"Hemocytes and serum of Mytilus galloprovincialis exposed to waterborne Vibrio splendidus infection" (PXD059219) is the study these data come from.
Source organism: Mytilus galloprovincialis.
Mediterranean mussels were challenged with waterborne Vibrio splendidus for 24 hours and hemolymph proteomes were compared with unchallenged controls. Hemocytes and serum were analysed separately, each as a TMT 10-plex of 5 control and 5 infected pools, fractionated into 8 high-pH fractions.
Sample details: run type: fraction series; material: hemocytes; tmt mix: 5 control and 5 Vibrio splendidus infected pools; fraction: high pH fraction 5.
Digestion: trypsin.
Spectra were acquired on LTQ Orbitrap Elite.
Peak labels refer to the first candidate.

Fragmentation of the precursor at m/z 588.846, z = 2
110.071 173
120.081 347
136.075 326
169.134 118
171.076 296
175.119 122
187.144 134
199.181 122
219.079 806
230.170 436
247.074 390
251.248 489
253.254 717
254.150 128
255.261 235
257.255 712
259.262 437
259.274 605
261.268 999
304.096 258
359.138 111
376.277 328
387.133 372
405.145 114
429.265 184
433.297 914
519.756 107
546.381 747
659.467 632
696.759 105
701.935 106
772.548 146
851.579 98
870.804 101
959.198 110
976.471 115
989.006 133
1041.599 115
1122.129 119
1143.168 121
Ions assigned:
a2+: 219.08
tag ion: 230.17
b2+: 247.07
b3+: 304.10
y1+: 376.28
b4-H2O+: 387.13
b4+: 405.15
y2+: 433.30
y3+: 546.38
y4+: 659.47
y5+: 772.55
Sequence: DMGTILLGK[TMT6plex]
Confidence in the match: high
Mods: a TMT 6/10/11-plex tag on K9
Formula: C49[13C]4H94N11[15N]O15S
Calculated mass: 1175.6787 Da
Matched intensity: 41%
Backbone bonds with an ion: 7 of 8
From protein: Peptide chain release factor subunit 3 (MGAL_10B041254, A0A8B6GPZ6)
Species: Mytilus galloprovincialis
Measured neutral mass: 1175.677 Da